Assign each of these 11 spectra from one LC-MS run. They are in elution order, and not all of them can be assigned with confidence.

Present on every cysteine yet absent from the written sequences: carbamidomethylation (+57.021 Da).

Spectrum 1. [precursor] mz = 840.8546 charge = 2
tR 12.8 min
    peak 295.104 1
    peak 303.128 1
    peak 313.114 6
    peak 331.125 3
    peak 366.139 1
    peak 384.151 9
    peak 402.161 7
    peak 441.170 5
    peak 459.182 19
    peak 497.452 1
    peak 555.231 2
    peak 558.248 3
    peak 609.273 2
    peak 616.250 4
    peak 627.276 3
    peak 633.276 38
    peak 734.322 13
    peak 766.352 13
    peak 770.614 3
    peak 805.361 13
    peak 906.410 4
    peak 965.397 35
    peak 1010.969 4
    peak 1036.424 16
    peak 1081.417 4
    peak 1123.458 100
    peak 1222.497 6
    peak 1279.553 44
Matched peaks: a3 303.128 | b3-H2O 313.114 | b3 331.125 | b4-H2O 384.151 | b4 402.161 | b5-H2O 441.170 | b5 459.182 | b6 558.248 | y5-NH3 616.250 | b7-H2O 627.276 | y5 633.276 | y6 734.322 | y7 805.361 | y8 965.397 | y9 1036.424 | y10 1123.458 | y12 1279.553
Best hit: (fo)-TNSAGVSACATPSNCR [85%]
Matched intensity: 88%

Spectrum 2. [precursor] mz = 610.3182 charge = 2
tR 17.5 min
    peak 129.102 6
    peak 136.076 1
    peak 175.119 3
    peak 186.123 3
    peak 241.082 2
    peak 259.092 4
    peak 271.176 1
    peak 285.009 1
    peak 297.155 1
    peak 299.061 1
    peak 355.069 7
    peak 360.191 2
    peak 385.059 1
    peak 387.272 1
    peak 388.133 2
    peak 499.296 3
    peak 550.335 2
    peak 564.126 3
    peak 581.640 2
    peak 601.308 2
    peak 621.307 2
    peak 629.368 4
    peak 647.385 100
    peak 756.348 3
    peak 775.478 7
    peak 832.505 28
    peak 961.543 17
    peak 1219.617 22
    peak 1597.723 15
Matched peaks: immonium Y 136.076 | y1 175.119 | internal-GK 186.123 | b2-H2O 241.082 | b2 259.092 | y2-NH3 271.176 | internal-PYV 360.191 | y3 387.272 | b3 388.133 | y4 550.335 | prec-H2O++ 601.308 | y5 647.385 | y6 775.478 | y7 832.505 | y8 961.543
Best hit: (fo)-TEEGKPYVLR [90%]
Matched intensity: 71%
Protein's organism: Chlamydomonas reinhardtii

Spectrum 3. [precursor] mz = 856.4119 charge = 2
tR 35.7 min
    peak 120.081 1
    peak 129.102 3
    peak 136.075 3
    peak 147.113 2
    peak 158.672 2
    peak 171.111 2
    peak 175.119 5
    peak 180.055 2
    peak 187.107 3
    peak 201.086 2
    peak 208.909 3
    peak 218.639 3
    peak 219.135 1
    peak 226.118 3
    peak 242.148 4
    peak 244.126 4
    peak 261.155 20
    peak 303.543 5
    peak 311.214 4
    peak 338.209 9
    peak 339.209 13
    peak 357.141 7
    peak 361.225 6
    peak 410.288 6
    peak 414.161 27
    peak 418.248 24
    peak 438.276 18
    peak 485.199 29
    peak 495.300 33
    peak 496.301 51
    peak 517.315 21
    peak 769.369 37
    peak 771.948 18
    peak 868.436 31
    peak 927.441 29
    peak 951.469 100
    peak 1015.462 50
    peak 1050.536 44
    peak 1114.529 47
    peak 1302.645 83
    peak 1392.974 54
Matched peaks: y1 175.119 | internal-GAL 242.148 | b3 357.141 | b4 414.161 | b5 485.199 | y8 769.369 | y9 868.436 | y10-CH4SO 951.469 | y10 1015.462 | y11-CH4SO 1050.536
Best hit: (fo)-NDVGALVM(ox)VTGGHNAGR [80%]

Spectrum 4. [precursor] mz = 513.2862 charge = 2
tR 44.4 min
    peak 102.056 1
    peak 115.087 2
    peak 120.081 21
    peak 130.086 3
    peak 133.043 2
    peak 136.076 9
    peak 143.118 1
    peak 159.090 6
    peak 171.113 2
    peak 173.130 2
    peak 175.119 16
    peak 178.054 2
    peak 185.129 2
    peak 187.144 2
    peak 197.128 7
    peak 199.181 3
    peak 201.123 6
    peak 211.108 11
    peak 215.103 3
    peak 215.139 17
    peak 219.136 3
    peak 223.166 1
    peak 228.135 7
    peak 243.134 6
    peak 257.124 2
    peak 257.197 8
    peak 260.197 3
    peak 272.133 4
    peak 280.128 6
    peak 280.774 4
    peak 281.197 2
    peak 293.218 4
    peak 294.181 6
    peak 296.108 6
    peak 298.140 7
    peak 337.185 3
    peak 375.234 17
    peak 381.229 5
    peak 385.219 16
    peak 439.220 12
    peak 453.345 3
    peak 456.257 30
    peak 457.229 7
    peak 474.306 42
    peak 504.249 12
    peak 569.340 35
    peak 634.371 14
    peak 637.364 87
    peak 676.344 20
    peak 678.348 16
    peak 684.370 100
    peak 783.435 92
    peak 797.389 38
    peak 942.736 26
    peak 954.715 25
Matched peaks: a1 102.056 | y1 175.119 | internal-LA 185.129 | internal-LD(-h2o) 211.108 | internal-VD 215.103 | a2 215.139 | b2 243.134 | y2 272.133 | y3 385.219 | b4-H2O 439.220 | y4 456.257 | b4 457.229 | y5 569.340 | y6 684.370 | y7 783.435
Best hit: EIVDLALD(-h2o)R [90%]
Matched intensity: 45%

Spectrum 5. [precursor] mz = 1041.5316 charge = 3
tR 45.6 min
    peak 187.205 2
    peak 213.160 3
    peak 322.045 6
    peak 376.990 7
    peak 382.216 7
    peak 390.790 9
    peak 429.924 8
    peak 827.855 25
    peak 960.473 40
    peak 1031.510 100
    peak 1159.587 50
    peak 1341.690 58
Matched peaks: b2 213.160 | y8 960.473 | y9 1031.510 | y10 1159.587
Best hit: VLVKLENDVEPAGNLNADAQATNLQEAER picked at isotope +1 [60%]

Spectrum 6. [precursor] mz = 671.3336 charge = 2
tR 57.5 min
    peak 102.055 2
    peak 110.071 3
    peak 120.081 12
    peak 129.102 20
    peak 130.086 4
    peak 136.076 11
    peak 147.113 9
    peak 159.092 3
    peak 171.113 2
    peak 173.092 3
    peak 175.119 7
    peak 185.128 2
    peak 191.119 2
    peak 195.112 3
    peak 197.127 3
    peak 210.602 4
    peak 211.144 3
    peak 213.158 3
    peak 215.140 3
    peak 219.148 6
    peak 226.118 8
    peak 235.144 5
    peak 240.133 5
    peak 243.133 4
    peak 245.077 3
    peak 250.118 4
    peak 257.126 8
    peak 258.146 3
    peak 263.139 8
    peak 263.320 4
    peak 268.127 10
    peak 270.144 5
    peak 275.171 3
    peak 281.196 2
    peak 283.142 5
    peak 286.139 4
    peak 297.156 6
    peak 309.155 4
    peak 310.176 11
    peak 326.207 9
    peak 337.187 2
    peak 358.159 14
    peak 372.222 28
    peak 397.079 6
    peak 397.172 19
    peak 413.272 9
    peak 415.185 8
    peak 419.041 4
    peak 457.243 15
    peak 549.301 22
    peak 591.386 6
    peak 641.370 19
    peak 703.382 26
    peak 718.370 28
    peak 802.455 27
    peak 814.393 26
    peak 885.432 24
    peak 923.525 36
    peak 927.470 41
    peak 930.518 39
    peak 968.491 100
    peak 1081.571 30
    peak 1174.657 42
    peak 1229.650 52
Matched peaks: immonium E 102.055 | immonium F 120.081 | y1-H2O 129.102 | y1-NH3 130.086 | immonium Y 136.076 | y1 147.113 | a2 258.146 | b2-H2O 268.127 | b2 286.139 | y2 310.176 | internal-ELD 358.159 | b3-H2O 397.172 | b3 415.185 | y3 457.243 | y6 814.393 | b7 885.432 | y7 927.470
Best hit: (fo)-EKELDEIFYK [40%]; or EK(fo)ELDEIFYK [30%]
Positional isomers that this scan does not fully resolve.

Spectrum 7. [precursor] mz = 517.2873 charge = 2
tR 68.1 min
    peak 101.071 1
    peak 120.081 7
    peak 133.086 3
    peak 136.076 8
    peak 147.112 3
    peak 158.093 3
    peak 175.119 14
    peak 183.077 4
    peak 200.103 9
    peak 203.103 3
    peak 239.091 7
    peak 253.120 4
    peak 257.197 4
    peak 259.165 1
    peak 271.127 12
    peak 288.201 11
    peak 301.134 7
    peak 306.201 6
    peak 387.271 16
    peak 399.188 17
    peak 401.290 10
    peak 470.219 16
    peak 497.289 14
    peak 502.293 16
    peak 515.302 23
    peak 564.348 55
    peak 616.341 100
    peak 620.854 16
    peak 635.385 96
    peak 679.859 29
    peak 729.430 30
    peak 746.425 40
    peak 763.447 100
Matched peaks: immonium Q 101.071 | immonium Y 136.076 | y1-NH3 158.093 | y1 175.119 | internal-QA 200.103 | b2-H2O 253.120 | b2 271.127 | y2 288.201 | b3 399.188 | y3 401.290 | b4 470.219 | y4 564.348 | y5 635.385 | y6-NH3 746.425 | y6 763.447
Best hit: (fo)-ELQAYILR [90%]
Matched intensity: 58%
Protein's organism: Chlamydomonas reinhardtii

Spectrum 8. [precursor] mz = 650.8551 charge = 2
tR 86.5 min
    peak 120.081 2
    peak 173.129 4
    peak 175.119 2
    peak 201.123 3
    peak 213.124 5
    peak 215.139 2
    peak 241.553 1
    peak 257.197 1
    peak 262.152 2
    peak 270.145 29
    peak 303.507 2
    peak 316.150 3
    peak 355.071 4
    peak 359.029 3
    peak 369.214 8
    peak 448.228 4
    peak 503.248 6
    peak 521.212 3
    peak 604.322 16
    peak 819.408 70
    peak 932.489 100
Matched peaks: internal-LS-CO 173.129 | y1 175.119 | internal-LS 201.123 | b2 213.124 | y2 262.152 | b3 270.145 | b4 369.214 | y3 448.228 | y5 604.322 | y7 819.408 | y8 932.489
Best hit: (fo)-ALGVLSQGVWSR [85%]
Matched intensity: 90%
Protein's organism: Chlamydomonas reinhardtii

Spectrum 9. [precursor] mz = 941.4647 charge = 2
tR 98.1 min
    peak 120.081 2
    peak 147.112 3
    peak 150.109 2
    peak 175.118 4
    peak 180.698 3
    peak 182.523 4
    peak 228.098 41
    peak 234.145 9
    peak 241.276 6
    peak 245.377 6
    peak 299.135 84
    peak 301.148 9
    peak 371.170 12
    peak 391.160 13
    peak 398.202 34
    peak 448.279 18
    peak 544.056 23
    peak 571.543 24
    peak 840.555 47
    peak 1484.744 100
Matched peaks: immonium F 120.081 | y1 147.112 | b2 228.098 | y2 234.145 | b3 299.135 | internal-FDQ 391.160 | b4 398.202 | y4 448.279 | y12 1484.744
Best hit: (fo)-AQAVFDQEFQEITLSK [40%]

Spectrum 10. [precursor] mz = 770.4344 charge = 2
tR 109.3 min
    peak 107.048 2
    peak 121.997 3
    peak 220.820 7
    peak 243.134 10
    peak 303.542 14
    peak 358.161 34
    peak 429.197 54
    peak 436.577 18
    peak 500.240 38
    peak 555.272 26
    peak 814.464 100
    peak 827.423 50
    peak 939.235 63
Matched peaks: b2 243.134 | b3 358.161 | b4 429.197 | b5 500.240 | y8 814.464
Best hit: (fo)-TLDAALLPALSADLK [40%]

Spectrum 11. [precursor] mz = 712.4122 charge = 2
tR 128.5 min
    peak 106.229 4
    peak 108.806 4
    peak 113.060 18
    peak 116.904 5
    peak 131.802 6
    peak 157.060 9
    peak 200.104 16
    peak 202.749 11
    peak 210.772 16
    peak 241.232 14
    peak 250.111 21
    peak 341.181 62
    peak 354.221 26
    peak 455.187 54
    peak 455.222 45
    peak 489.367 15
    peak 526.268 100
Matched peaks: b2 157.060 | a3 200.104 | b4 341.181 | b5 455.222 | b6 526.268
Best hit: (fo)-GAALNAVQIAELLL [40%]

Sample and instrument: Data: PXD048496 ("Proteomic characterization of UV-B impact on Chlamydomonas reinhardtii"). The biological material was derived from Chlamydomonas reinhardtii. The peptides come from proteins digested with trypsin. Analysis was carried out on Q Exactive HF.